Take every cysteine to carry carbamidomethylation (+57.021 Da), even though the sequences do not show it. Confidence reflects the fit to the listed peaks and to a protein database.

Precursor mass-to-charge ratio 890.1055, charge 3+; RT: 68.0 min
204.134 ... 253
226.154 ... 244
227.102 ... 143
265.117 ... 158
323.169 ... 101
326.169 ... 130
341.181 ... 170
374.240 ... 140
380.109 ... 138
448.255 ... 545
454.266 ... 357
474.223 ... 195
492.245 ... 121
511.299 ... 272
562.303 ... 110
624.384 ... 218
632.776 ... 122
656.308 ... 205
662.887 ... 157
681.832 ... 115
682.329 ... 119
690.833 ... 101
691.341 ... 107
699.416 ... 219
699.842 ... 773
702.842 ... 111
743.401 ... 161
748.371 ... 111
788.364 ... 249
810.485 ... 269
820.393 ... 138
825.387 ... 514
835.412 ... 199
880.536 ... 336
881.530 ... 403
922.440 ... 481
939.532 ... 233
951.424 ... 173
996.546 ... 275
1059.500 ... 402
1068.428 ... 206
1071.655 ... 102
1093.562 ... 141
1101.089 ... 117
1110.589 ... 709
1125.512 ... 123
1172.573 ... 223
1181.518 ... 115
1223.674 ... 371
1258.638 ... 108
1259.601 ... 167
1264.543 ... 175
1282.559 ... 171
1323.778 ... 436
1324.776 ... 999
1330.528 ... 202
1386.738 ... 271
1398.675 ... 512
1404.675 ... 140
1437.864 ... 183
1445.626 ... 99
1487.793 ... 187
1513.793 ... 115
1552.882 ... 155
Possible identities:
  YEKAEDMSNLTYLNDASVLHNLK (0.99)
Mods: none
Calculated mass: 2667.2850 Da
Matched intensity: 26%
Bond coverage: 11 of 22
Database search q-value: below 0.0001
Residues whose order the peaks leave open: Y1-A4, E5-N9, D15-A16, S17-V18, N21-K23
Peak identities: 374.240 y3; 511.299 y4; 624.384 y5; 810.485 y7; 996.546 y9; 1110.589 y10; 1223.674 y11; 1386.738 y12; 1487.793 y13; 492.245 b4; 1068.428 b9; 1181.518 b10; 1282.559 b11; 1445.626 b12; 1093.562 y10-17; 1264.543 b11-18; 632.776 b11-18^2+; 265.117 a2

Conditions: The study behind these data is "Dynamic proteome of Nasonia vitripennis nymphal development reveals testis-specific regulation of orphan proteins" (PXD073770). Organism: Nasonia vitripennis. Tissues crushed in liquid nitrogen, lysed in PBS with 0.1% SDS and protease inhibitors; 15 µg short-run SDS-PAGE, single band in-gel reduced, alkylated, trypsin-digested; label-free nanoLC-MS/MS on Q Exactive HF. Protease for the digest: trypsin. Instrument: Q Exactive HF.